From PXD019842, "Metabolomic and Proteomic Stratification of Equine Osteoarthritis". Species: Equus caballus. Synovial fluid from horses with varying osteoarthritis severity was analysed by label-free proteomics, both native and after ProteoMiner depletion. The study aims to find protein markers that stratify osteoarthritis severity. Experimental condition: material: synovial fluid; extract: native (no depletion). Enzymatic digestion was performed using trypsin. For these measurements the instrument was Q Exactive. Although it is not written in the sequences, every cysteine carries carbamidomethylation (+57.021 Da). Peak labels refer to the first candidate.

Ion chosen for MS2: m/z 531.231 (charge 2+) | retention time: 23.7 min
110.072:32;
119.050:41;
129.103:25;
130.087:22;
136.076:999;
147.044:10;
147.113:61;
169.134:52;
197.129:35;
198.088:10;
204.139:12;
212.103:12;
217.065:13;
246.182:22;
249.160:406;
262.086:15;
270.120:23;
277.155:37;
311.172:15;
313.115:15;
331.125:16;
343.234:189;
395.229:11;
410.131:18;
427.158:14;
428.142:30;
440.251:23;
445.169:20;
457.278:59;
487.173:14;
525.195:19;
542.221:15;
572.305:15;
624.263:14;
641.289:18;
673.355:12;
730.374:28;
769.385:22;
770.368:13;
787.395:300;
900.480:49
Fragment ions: {"270.120": "y2+", "487.173": "y4+", "262.086": "b2+", "198.088": "b2-CH4SO+", "445.169": "b4-NH3+", "110.072": "imm H"}
Likeliest peptide: M(ox)NSLLGCHN [90%]
Mods: oxidation on M1
Molecular formula: C41H68N14O15S2
Bonds covered: 3 of 8
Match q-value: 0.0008
Measured neutral mass: 1060.447 Da
Order taken from the database: M1-N2, S3-L5, G6-C7, H8-N9